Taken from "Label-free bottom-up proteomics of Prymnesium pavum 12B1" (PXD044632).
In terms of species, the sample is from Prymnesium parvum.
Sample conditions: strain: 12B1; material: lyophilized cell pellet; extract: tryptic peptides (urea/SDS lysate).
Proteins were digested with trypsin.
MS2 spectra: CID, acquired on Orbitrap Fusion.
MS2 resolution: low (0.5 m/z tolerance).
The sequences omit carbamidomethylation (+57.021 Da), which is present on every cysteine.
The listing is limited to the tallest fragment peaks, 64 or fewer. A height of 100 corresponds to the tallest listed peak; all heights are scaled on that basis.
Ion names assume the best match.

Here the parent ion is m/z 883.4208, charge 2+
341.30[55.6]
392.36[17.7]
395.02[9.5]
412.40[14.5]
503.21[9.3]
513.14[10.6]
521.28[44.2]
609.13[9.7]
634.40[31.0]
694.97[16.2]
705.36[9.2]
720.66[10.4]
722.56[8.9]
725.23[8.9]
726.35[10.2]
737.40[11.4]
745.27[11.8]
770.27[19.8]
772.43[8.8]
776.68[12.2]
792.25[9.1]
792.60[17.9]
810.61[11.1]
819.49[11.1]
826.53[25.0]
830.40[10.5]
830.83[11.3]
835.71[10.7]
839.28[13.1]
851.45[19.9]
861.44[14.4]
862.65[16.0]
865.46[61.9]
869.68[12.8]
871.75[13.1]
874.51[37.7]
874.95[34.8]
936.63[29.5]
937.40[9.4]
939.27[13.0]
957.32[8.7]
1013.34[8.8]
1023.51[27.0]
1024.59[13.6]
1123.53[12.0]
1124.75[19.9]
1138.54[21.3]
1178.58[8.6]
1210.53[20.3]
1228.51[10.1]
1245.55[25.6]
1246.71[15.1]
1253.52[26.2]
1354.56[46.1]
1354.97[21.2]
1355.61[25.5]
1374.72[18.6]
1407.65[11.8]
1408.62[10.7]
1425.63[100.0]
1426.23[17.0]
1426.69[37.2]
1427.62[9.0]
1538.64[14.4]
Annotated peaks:
y4: 392.36
y5: 521.28
y6: 634.40
y7: 705.36
y8: 792.60
y10: 936.63
y11: 1023.51
y12: 1138.54
y13: 1253.52
y14: 1354.56
y15: 1425.63
y16: 1538.64
y17^2+: 826.53
b3: 341.30
b4: 412.40
b5: 513.14
b8: 830.40
b13: 1245.55
b14: 1374.72
y9-18: 861.44
y15-18: 1407.65
b7-17: 726.35
y5-18 or y11-18^2+: 503.21
precursor-18^2+: 874.51
y11 isotope: 1024.59
b13 isotope: 1246.71
y15-18 isotope: 1408.62
Match: NLIATS(fo)DSGSSAIESGTK (90%)
Mods: formylation on S6; Molecular formula: C71H120N20O32; Calculated mass: 1764.8378 Da; Mass error: -6.1 ppm; Cleavages seen: 13 of 17; Protein's organism: Prymnesium parvum; Observed mass: 1764.827 Da